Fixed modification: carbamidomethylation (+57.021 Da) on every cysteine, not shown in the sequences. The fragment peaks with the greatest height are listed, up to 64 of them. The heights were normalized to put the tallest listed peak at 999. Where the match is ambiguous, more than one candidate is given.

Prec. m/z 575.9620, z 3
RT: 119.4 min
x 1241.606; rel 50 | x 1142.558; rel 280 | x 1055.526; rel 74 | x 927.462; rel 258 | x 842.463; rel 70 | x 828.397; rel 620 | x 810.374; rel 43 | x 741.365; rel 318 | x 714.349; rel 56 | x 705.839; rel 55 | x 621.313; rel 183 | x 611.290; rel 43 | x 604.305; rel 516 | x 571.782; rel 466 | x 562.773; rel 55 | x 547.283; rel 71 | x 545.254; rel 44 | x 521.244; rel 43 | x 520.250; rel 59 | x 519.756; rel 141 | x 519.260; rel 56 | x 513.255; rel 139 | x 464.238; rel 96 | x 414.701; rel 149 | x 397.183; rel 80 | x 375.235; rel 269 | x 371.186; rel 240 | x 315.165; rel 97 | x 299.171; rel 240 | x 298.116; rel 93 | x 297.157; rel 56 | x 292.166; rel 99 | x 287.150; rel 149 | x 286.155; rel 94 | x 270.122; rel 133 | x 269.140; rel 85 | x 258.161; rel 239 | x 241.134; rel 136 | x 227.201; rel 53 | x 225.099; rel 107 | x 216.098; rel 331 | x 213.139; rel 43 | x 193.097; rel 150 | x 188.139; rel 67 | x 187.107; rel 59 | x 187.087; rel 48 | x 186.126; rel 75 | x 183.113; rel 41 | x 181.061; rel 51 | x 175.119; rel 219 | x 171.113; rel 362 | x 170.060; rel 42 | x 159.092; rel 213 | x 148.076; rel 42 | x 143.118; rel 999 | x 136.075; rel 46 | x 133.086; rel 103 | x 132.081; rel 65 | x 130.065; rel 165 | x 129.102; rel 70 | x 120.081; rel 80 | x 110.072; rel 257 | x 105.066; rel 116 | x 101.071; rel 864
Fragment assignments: no assignments
Candidate: unidentified
Precursor neutral mass: 1724.864 Da

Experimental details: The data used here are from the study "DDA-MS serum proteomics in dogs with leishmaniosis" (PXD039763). Taxonomy: Canis lupus familiaris. Serum from healthy and Leishmania-infected dogs was pooled and processed by enrichment and fractionation to build a DDA spectral library for later SWATH-MS. enzyme=trypsin. Measured on Q Exactive.